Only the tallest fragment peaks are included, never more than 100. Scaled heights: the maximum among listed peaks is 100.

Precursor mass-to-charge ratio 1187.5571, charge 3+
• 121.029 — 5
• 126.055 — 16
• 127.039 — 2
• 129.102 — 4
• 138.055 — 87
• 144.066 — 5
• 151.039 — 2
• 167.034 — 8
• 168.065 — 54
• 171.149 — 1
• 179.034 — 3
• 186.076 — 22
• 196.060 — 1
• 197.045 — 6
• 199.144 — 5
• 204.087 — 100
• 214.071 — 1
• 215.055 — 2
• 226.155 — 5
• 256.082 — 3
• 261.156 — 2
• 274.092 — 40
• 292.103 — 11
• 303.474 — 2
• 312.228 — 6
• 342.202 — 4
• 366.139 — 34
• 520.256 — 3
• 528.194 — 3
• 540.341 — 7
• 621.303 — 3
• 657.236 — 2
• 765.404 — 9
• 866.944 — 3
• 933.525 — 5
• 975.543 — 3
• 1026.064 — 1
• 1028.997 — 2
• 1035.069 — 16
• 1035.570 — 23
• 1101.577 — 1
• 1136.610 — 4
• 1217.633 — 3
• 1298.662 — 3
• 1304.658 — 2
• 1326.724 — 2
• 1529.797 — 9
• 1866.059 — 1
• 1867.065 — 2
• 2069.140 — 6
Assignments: 129.10 [y1-H2O]; 138.06 [oxonium HexNAc fragment]; 144.07 [oxonium HexNAc fragment]; 168.07 [oxonium HexNAc-2H2O]; 171.15 [a2]; 186.08 [oxonium HexNAc-H2O]; 199.14 [b2]; 204.09 [oxonium HexNAc]; 226.16 [int. PK]; 261.16 [y2]; 274.09 [oxonium NeuAc-H2O]; 292.10 [oxonium NeuAc]; 312.23 [b3]; 342.20 [int. LLD]; 366.14 [oxonium HexHexNAc]; 520.26 [y4]; 528.19 [oxonium Hex2HexNAc]; 540.34 [b5]; 621.30 [y5]; 657.24 [oxonium HexHexNAcNeuAc]; 933.53 [Y0++]; 1035.07 [Y1++]; 1035.57 [Y1++ 13C]; 1101.58 [y10]; 1136.61 [Y2++]; 1217.63 [Y3++]; 1298.66 [Y4++]; 1326.72 [y12]; 1866.06 [Y0]; 1867.07 [Y0 13C]; 2069.14 [Y1]
Peptide candidates:
  VVLLDPKPVANVTC[+57.0215]VNK plus an N-glycan near 1695 Da; its composition is open | 90%
Measured neutral mass: 3559.649 Da

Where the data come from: The sample derives from Homo sapiens. Conditions of this sample: material: sputum. Protease used: trypsin. Instrument = Q Exactive HF.